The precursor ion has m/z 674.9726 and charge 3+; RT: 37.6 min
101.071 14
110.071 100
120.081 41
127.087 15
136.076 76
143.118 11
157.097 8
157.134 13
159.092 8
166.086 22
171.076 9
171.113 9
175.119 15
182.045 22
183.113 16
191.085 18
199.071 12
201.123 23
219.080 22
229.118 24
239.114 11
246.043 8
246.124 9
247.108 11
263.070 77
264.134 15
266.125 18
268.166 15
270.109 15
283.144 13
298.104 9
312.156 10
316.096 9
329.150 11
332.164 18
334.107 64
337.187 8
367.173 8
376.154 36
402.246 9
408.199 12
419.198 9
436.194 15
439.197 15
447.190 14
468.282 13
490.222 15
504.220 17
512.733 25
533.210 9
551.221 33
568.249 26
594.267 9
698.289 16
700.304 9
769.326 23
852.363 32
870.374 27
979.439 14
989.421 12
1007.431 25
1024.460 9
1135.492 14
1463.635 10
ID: LDM(ox)ALPSGGHDFATHQYF - 80%
Annotated peaks: 110.071 -> imm H | 136.076 -> imm Y | 334.107 -> int DM(ox)A | 120.081 -> imm F | 376.154 -> b(3) | 551.221 -> int PSGGHD | 229.118 -> b(2) | 201.123 -> a(2) | 166.086 -> y(1) | 332.164 -> int M(ox)AL | 439.197 -> y(3)-18 | 436.194 -> int PSGGH | 447.190 -> b(4) | 101.071 -> imm Q | 329.150 -> y(2) | 1463.635 -> y(13) | 312.156 -> b(3)-64 | 594.267 -> y(4) | 419.198 -> a(4) | 367.173 -> int THQ

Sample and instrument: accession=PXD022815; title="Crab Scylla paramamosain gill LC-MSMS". The sample was taken from Scylla paramamosain. The proteins were cleaved with trypsin. Instrument = Orbitrap Fusion Lumos; fragmentation = HCD.